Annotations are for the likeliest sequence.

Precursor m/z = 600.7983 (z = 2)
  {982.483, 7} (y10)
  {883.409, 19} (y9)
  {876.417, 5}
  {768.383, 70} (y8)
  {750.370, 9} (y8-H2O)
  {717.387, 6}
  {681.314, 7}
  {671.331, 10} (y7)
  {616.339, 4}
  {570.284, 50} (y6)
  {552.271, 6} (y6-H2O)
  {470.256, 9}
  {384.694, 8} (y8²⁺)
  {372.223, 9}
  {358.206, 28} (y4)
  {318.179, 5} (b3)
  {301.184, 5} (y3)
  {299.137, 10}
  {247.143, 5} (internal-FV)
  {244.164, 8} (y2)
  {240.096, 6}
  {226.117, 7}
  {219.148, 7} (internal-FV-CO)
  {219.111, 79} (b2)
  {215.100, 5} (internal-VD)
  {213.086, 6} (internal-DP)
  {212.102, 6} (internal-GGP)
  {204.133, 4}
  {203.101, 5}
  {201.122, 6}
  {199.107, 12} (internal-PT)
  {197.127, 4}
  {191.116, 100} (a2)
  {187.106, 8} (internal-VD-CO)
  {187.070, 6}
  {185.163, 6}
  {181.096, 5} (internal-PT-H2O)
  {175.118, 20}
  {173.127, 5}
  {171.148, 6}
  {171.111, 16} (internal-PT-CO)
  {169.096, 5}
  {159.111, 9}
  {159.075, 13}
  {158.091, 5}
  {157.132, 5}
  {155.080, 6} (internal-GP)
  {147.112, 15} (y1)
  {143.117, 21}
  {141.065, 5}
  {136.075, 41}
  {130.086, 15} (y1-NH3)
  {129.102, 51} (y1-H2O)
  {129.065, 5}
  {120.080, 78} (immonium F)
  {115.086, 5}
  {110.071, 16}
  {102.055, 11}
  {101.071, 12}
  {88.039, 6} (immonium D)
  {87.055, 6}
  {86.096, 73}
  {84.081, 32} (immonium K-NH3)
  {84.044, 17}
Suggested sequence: AFVDPTPDGGPK (confidence 99%)
Modifications: none; Elemental formula: C54H81N13O18; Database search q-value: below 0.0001; Protein match: Uncharacterized protein (PHATR_46709, B5Y3J3); Protein positions: 458-469; Species: Phaeodactylum tricornutum; Stretches of unproven order: A1-F2, P7-D8

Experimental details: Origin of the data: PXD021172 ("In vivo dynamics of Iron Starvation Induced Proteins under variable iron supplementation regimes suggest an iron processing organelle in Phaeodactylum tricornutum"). The sample was prepared from Phaeodactylum tricornutum. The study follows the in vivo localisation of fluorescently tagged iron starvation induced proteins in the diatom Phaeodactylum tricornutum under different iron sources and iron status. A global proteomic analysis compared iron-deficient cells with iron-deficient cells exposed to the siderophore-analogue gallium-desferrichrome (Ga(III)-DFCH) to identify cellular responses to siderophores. Experimental condition: material: cells. Proteolysis was carried out with trypsin. The instrument in this experiment was Q Exactive Plus.